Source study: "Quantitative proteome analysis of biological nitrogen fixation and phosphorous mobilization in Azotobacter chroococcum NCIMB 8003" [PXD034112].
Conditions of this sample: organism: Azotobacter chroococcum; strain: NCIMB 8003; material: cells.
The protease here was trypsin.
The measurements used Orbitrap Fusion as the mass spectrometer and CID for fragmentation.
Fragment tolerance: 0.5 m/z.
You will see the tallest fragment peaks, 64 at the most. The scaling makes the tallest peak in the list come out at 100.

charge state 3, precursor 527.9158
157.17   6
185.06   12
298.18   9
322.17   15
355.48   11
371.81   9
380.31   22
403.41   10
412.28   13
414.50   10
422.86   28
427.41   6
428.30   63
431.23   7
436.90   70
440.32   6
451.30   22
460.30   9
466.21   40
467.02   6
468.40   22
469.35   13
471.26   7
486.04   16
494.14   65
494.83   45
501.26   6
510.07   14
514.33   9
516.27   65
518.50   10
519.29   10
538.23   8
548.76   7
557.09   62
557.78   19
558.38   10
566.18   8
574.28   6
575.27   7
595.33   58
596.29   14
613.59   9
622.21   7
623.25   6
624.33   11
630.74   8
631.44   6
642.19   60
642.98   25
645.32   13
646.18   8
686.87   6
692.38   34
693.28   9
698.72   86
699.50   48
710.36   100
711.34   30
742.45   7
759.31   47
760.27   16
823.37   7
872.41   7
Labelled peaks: 322.17 = y2; 451.30 = y3; 538.23 = y4; 595.33 = y5; 710.36 = y6; 823.37 = y7; 412.28 = y7^2+; 574.28 = b4; 645.32 = b5; 759.31 = b6; 380.31 = b6^2+; 872.41 = b7; 436.90 = b7^2+; 494.14 = b8^2+; 630.74 = b11^2+; 157.17 = y1-H2O; 403.41 = y7-H2O^2+; 460.30 = y8-H2O^2+; 298.18 = b2 or y5^2+; 596.29 = y5 isotope; 760.27 = b6 isotope
Match: C(+57.02)HYLANIDGSEFR
Estimated probability: 99%
Monoisotopic mass: 1580.7042 Da | Precursor error: +13.5 ppm | Share of listed intensity explained: 37% | Bond coverage: 8 of 12 | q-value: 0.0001